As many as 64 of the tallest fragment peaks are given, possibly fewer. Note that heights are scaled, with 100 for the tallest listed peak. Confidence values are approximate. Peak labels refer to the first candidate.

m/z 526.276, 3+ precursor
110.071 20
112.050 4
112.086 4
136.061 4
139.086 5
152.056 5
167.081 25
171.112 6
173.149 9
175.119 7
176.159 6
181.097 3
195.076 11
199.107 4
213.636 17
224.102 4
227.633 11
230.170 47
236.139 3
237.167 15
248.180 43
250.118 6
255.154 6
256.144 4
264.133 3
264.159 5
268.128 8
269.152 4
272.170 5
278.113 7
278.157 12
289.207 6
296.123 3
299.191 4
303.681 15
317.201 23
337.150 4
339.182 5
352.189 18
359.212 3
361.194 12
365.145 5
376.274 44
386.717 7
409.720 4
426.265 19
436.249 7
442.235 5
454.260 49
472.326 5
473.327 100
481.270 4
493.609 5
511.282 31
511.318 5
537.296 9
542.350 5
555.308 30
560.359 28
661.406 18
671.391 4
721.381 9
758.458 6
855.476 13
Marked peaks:
ion	m/z
H immonium	110.071
int(TP-CO)	171.112
int(TP-H2O)	181.097
int(TP)	199.107
b2++	227.633
tag ion	230.170
y2++	237.167
b3-H2O++	269.152
y3-NH3++	272.170
b3++	278.157
a1+	289.207
b1+	317.201
b5-H3PO4++	361.194
y1+	376.274
b6-H3PO4++	409.720
a2+	426.265
b2-H2O+	436.249
b2+	454.260
y2+	473.327
b3-H2O+	537.296
y3-H2O+	542.350
b3+	555.308
y3+	560.359
y4+	661.406
b5-H3PO4+	721.381
y5+	758.458
Potential peptides:
1. [+229.1629]-SHTPS[+79.9663]PTSPK[+229.1629] (confidence 0.98)
Modified residues: a TMT 6/10/11-plex tag on the N-terminus, phosphorylation on S5 and a TMT 6/10/11-plex tag on K10; Theoretical neutral mass: 1575.8064 Da; Backbone bonds with an ion: 8 of 9; Protein match: Adenylyl cyclase-associated protein 2 (CAP2, P40123); Residues: 305-314; Organism: Homo sapiens; Observed mass: 1575.806 Da; Residues whose order the peaks leave open: P4-S5

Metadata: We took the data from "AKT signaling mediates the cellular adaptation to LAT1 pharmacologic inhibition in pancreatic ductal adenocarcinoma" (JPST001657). The sample analysed here came from Homo sapiens. The study asks how pancreatic cancer cells adapt to pharmacologic inhibition of the amino acid transporter LAT1. MIA PaCa-2 cells were treated with the LAT1 inhibitor JPH203, and a second experiment combined it with the AKT inhibitor MK-2206. Each experiment is one TMT-multiplexed set: the phosphoproteomics set was enriched by IMAC and run as several fractions, and the combination set was run as two runs. Digestion: trypsin. Data were collected on Q Exactive.